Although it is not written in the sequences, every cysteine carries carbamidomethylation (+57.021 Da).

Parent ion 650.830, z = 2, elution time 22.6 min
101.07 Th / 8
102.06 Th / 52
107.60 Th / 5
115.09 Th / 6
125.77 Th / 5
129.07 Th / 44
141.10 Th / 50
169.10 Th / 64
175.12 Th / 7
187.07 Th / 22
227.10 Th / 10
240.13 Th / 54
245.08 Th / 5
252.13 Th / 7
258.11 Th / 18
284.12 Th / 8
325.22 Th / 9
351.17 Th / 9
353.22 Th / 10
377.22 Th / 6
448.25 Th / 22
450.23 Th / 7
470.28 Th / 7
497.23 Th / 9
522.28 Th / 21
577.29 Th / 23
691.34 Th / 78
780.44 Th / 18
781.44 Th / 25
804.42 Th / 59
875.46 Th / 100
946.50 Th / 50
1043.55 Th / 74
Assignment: AGEPAALNEATTR 0.99
Formula: C53H89N17O21
Monoisotopic mass: 1299.6419 Da
Explained intensity: 88%
Backbone bonds with an ion: 10 of 12
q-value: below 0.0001
Order taken from the database: A1-G2
Assignments:
101.07 Th / 8 "a2"
102.06 Th / 52 "E immonium"
107.60 Th / 5 "?"
115.09 Th / 6 "?"
125.77 Th / 5 "?"
129.07 Th / 44 "b2"
141.10 Th / 50 "internal PA-CO"
169.10 Th / 64 "internal PA"
175.12 Th / 7 "y1"
187.07 Th / 22 "internal GE"
227.10 Th / 10 "internal EP"
240.13 Th / 54 "internal PAA"
245.08 Th / 5 "?"
252.13 Th / 7 "?"
258.11 Th / 18 "b3"
284.12 Th / 8 "internal GEP"
325.22 Th / 9 "?"
351.17 Th / 9 "?"
353.22 Th / 10 "internal PAAL"
377.22 Th / 6 "y3"
448.25 Th / 22 "y4"
450.23 Th / 7 "?"
470.28 Th / 7 "?"
497.23 Th / 9 "b6"
522.28 Th / 21 "y10++"
577.29 Th / 23 "y5"
691.34 Th / 78 "y6"
780.44 Th / 18 "?"
781.44 Th / 25 "?"
804.42 Th / 59 "y7"
875.46 Th / 100 "y8"
946.50 Th / 50 "y9"
1043.55 Th / 74 "y10"

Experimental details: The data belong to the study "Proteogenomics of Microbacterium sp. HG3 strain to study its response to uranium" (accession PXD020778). Derived from Microbacterium sp. Proteolytic enzyme: trypsin. The instrument was Q Exactive HF.